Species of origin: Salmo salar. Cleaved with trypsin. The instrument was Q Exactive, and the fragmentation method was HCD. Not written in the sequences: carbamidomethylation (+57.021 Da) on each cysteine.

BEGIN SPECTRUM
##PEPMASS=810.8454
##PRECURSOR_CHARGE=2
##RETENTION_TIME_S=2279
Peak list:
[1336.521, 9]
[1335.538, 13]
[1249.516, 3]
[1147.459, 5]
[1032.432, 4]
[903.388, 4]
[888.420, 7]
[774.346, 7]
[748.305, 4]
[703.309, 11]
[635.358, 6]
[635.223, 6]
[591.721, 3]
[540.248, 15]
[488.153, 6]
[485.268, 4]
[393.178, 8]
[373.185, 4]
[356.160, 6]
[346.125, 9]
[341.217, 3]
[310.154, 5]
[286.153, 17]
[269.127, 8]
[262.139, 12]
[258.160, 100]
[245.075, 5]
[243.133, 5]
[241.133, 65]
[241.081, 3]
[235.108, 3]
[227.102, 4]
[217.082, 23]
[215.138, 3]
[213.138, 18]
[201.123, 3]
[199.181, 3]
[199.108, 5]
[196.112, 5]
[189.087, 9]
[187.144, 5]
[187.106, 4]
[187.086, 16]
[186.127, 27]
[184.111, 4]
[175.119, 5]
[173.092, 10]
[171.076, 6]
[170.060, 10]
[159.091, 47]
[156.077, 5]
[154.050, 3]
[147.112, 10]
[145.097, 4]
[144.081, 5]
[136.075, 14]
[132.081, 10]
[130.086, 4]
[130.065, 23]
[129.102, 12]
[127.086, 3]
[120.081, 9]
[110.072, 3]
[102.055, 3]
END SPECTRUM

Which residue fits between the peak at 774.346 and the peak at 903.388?
Gap: 129.042 | Match: glutamate (E) | Residue mass: 129.043

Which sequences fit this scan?
WVSTDEEAYFMDK
Estimated probability: 99%

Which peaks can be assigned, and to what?
Imm-E 102.055, Imm-F 120.081, y1-H2O 129.102, y1-NH3 130.086, Imm-Y 136.075, y1 147.112, Imm-W 159.091, internal ST-H2O 171.076, internal VS 187.106, internal ST 189.087, internal TD 217.082, internal AY 235.108, internal DE 245.075, a2 258.160, y2 262.139, b2 286.153, internal TDE 346.125, b3 373.185, y3 393.178, y4 540.248, y5 703.309, y6 774.346, y7 903.388, y8 1032.432, y9 1147.459, y11 1335.538

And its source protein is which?
Heme-binding protein 1 (HEBP2, B5X7Y8), residues 57 to 69.

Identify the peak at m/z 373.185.
Peak at m/z 373.185, assigned b3: the first 3 residues (WVS), charge 1+.

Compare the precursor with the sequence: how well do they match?
The error is -3.2 ppm relative to the theoretical m/z of 810.8480.

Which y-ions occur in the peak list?
y1, y2, y3, y4, y5, y6, y7, y8, y9 and y11.